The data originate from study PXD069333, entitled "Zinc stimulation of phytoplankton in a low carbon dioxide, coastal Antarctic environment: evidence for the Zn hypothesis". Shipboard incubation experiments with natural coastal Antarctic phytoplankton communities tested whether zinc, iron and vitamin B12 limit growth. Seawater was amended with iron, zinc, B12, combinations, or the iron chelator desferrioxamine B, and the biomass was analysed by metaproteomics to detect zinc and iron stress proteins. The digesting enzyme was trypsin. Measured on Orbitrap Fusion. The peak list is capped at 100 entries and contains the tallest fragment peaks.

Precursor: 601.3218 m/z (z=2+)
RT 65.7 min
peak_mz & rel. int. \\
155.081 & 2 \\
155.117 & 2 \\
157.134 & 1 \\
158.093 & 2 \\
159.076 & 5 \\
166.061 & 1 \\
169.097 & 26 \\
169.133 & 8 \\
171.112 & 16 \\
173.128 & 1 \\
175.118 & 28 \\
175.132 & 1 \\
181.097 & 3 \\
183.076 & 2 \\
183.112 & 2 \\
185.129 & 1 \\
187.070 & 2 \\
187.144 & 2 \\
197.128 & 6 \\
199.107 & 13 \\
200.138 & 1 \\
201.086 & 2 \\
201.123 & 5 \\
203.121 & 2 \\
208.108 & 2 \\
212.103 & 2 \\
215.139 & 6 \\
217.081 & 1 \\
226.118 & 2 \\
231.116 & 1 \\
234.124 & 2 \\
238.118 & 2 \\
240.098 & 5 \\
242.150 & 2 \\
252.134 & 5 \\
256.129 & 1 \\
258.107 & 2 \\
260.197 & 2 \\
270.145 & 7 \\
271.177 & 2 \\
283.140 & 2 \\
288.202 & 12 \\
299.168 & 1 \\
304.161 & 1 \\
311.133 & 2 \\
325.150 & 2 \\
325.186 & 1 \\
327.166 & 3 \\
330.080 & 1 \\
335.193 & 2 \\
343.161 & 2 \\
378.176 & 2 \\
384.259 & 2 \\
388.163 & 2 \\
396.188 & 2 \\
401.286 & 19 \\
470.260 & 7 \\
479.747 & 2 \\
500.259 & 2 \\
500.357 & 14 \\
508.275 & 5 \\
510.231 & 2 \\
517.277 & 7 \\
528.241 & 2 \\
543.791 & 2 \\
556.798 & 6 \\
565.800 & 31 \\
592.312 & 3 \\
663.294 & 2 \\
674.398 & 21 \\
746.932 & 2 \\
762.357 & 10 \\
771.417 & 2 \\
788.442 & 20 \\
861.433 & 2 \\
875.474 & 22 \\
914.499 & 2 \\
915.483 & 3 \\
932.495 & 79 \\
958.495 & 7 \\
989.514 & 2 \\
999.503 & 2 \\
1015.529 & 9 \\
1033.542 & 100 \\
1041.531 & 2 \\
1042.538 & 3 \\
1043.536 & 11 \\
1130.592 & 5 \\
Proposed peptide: APTGSNC[Propionamide]VLLR [probable]
Elemental formula: C50H88N16O16S | Monoisotopic mass: 1200.6285 Da | Intensity explained: 77% | Bonds covered: 10 of 10 | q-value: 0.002 | Observed mass: 1200.629 Da | Stretches of unproven order: none
Assignments: 175.12 y(1)+, 288.20 y(2)+, 401.29 y(3)+, 500.36 y(4)+, 674.40 y(5)+, 788.44 y(6)+, 875.47 y(7)+, 932.50 y(8)+, 1033.54 y(9)+, 517.28 y(9)++, 1130.59 y(10)+, 565.80 y(10)++, 169.10 b(2)+, 270.15 b(3)+, 327.17 b(4)+, 528.24 b(6)+, 158.09 y(1)-NH3+, 271.18 y(2)-NH3+, 384.26 y(3)-NH3+, 771.42 y(6)-NH3+, 1015.53 y(9)-H2O+, 508.28 y(9)-H2O++, 556.80 y(10)-H2O++, 252.13 b(3)-H2O+, 396.19 b(5)-H2O+, 510.23 b(6)-H2O+, 242.15 a(3)+, 299.17 a(4)+, 592.31 precursor-H2O++, 159.08 TG internal, 171.11 PT-CO internal, 181.10 PT-H2O internal, 199.11 PT internal, 238.12 PTG-H2O internal, 256.13 PTG internal, 343.16 PTGS internal, 388.16 NC[Propionamide]V internal